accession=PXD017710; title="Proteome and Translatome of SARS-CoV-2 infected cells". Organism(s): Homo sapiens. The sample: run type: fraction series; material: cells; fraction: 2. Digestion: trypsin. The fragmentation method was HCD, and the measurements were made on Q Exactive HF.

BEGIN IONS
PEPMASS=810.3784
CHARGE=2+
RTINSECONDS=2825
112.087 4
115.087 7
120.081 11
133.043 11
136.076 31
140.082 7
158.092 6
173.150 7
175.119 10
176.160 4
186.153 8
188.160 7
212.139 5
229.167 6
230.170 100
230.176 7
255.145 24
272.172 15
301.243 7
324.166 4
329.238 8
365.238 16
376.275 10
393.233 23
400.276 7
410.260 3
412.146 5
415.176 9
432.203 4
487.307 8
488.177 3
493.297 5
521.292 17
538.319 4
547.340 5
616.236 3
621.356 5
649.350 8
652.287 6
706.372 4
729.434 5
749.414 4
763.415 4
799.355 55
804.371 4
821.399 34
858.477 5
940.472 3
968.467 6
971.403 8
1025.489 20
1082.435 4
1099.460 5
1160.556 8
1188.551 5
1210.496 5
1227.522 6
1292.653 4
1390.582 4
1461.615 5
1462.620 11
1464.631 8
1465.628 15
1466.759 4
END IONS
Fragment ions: 175.12 y1 +R, 272.17 y2 +P, 432.20 y3 +C[Carbamidomethyl], 652.29 y5 +GY, 799.36 y6 +F, 971.40 y8 +GD, 1099.46 y9 +Q, 1227.52 y10 +Q, 393.23 b1 +[TMT6plex]-Y, 521.29 b2 +Q, 649.35 b3 +Q, 706.37 b4 +G, 821.40 b5 +D, 968.47 b6 +F, 1025.49 b7 +G, 1188.55 b8 +Y, 158.09 y1-NH3, 255.15 y2-NH3, 415.18 y3-NH3, 1082.44 y9-NH3, 1210.50 y10-NH3, 804.37 b5-NH3, 365.24 a1, 493.30 a2, 621.36 a3, 940.47 a6, 1160.56 a8, 112.09 imm R-NH3, 120.08 imm F, 133.04 imm C(cam), 136.08 imm Y, 230.17 tag ion
Peptide: [TMT6plex]-YQQGDFGYC[Carbamidomethyl]PR
P(correct): 99%
PTMs: a TMT 6/10/11-plex tag on the N-terminus and carbamidomethylation on C9; Elemental formula: C69[13C]4H103N18[15N]O21S; Theoretical neutral mass: 1618.7401 Da; Explained intensity: 71%; Backbone bonds with an ion: 10 of 10; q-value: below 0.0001; Source protein: Casein kinase II subunit beta (CSNK2B, P67870); Organism: Homo sapiens; Measured neutral mass: 1618.742 Da; Order not shown by the fragments: none
Looks chimeric with: [TMT6plex]-VASLEESEGNK[TMT6plex]/2 at m/z 810.95, with 376.28 y1, 400.28 b2, 487.31 b3, 547.34 y3, 729.43 b5, 763.42 y5, 858.48 b6, 1292.65 y10